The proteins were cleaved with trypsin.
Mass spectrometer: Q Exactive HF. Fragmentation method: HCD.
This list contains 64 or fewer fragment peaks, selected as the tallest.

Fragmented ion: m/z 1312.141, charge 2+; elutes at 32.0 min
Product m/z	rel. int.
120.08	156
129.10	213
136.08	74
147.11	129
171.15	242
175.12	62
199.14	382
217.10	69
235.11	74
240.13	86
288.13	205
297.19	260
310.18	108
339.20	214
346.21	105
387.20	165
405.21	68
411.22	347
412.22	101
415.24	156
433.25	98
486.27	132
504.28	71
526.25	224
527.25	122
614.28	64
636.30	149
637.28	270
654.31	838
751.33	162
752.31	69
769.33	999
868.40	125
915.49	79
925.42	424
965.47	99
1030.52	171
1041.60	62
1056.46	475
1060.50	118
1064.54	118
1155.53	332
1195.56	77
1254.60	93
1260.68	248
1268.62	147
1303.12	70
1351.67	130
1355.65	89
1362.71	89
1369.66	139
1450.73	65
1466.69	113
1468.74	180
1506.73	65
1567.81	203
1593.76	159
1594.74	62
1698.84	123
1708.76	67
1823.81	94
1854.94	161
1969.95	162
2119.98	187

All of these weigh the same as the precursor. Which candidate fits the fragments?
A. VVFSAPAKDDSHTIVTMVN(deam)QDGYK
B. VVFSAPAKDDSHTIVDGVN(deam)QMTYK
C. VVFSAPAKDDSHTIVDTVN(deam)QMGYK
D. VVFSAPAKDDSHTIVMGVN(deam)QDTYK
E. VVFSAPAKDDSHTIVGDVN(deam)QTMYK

The peptide is VVFSAPAKDDSHTIVMGVN(deam)QDTYK (D). Ion matches (b and y): 22 for A, 23 for B, 22 for C, 31 for D and 22 for E.

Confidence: 0.99
Marked peaks: imm F 120.08; y1-H2O 129.10; imm Y 136.08; y1 147.11; a2 171.15; b2 199.14; FS-H2O internal 217.10; FS internal 235.11; APA internal 240.13; PAK internal 297.19; y2 310.18; b3 346.21; VMGV internal 387.20; y3 411.22; PAKD internal 412.22; b4-H2O 415.24; b4 433.25; b5-H2O 486.27; b5 504.28; y4 526.25; PAKDD internal 527.25; PAKDDS internal 614.28; y5-H2O 636.30; y5-NH3 637.28; y5 654.31; y6-H2O 751.33; y6-NH3 752.31; y6 769.33; y7 868.40; b9 915.49; y8 925.42; b10 1030.52; y9 1056.46; y19^2+ 1060.50; y10 1155.53; b12 1254.60; y11 1268.62; p-H2O^2+ 1303.12; y12-H2O 1351.67; b13 1355.65; y12 1369.66; b14-H2O 1450.73; b14 1468.74; y13 1506.73; b15 1567.81; y14 1593.76; b16 1698.84; y15 1708.76; y16 1823.81; b18 1854.94; b19 1969.95; y19 2119.98